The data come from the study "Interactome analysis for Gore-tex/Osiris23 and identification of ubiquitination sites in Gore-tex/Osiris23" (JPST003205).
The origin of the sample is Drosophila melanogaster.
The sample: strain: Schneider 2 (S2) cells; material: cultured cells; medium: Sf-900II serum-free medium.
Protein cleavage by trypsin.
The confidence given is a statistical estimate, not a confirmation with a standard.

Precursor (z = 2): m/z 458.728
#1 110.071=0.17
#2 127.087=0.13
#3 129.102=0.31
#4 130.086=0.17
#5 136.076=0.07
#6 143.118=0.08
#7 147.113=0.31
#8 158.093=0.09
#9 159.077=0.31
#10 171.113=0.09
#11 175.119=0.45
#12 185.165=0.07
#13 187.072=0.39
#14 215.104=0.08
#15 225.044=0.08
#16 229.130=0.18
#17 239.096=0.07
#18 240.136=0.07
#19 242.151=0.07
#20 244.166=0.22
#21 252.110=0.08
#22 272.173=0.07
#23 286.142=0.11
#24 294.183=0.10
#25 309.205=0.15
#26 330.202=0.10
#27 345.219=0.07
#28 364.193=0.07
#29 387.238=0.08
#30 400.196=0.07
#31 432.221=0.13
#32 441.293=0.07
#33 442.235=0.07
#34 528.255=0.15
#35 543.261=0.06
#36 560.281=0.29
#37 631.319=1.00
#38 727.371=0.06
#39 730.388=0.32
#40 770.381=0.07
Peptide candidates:
  DAVAQQER - very high
Modifications: none
Molecular formula: C36H61N13O15
Theoretical neutral mass: 915.4410 Da
Share of listed intensity explained: 51%
Backbone bonds with an ion: 5 of 7
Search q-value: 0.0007
Protein match: Eukaryotic translation initiation factor 3 subunit A (eIF3a, Q9VN25)
Position in protein: 745-752
Neutral mass: 915.441 Da
Residues the ladder does not order: D1-A2, Q6-E7
Assigned peaks: 175.119 = y1, 432.221 = y3, 560.281 = y4, 631.319 = y5, 730.388 = y6, 187.072 = b2, 286.142 = b3, 158.093 = y1-NH3, 159.077 = a2, 143.118 = internal AV-CO, 171.113 = internal AV, 242.151 = internal AVA